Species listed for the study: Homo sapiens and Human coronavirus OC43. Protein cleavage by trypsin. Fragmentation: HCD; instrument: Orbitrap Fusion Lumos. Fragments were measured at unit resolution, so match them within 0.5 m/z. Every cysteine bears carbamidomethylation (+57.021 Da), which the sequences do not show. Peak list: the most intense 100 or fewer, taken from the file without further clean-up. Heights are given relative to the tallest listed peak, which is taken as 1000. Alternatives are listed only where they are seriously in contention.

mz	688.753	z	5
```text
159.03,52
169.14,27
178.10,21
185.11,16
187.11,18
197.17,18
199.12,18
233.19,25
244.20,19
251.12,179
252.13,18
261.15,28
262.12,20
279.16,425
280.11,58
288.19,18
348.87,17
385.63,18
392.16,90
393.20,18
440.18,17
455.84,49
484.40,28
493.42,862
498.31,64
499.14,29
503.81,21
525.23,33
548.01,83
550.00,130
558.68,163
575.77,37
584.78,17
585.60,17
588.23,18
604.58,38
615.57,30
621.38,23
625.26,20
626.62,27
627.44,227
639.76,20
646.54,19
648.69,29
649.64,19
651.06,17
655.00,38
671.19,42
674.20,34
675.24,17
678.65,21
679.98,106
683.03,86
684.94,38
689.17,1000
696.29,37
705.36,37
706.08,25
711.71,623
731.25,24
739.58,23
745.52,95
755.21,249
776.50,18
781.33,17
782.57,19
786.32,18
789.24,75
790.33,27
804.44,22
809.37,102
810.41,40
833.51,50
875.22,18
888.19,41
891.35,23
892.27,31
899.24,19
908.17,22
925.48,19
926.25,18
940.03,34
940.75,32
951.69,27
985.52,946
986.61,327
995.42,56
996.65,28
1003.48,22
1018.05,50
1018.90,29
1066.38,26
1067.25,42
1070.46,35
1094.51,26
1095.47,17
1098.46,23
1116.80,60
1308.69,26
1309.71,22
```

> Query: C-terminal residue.
Lysine, K.

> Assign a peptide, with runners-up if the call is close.
RQPQEGIWVLTPPSGEGVSGPVTEHSGEQRPK
ID confidence: 99%
Other possibilities: nothing close

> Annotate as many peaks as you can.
{"159.03": "imm. W", "244.20": "y2", "548.01": "b9^2+", "550.00": "y16-H2O^3+ or y16-NH3^3+", "621.38": "b5-H2O", "683.03": "y12^2+", "711.71": "y21^3+ or y13^2+", "745.52": "y22^3+", "755.21": "y14^2+", "809.37": "b7", "810.41": "b7 M+1", "995.42": "b8", "1018.05": "y20^2+", "1094.51": "b9", "1095.47": "b9 M+1", "1308.69": "b11", "1309.71": "b11 M+1"}

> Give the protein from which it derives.
Microtubule-associated serine/threonine-protein kinase 2 (MAST2, Q6P0Q8, Homo sapiens), residues 952 to 983.

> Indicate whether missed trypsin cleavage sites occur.
Yes, 1; the enzyme did not cut after R1.

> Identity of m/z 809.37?
Peak at m/z 809.37, assigned b7: the first 7 residues (RQPQEGI), charge 1+.